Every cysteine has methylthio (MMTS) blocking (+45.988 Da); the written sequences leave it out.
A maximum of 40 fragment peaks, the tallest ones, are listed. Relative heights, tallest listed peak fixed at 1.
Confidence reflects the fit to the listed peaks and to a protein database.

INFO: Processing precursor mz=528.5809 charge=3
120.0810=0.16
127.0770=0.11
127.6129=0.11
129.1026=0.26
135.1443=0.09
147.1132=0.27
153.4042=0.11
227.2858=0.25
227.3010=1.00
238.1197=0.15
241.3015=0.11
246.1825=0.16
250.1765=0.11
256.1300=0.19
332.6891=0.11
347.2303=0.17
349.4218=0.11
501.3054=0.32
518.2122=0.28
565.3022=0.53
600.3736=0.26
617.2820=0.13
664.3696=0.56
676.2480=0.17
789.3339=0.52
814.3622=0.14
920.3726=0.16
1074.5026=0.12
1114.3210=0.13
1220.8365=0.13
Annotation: 129.1026 y1-H2O, 147.1132 y1, 238.1197 internal PSA-H2O, 246.1825 y2, 256.1300 internal PSA, 332.6891 y6^2, 347.2303 y3, 501.3054 y5-CH4SO, 518.2122 b5, 565.3022 y5, 600.3736 y6-CH4SO, 617.2820 b6, 664.3696 y6, 789.3339 b8, 920.3726 b9
Sequence: LPSACVGDMVM[Oxidation]ATVK
Chance of being right: 99%
Mods: oxidation on M11; Molecular formula: C65H114N16O21S4; Intensity explained: 59%; Cleavages seen: 8 of 14; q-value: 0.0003

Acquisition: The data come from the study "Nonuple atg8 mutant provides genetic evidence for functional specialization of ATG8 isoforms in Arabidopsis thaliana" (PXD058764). Species: Arabidopsis thaliana. Peptides were produced with trypsin as the protease. Instrument used: Orbitrap Exploris 480. Fragmentation used: HCD.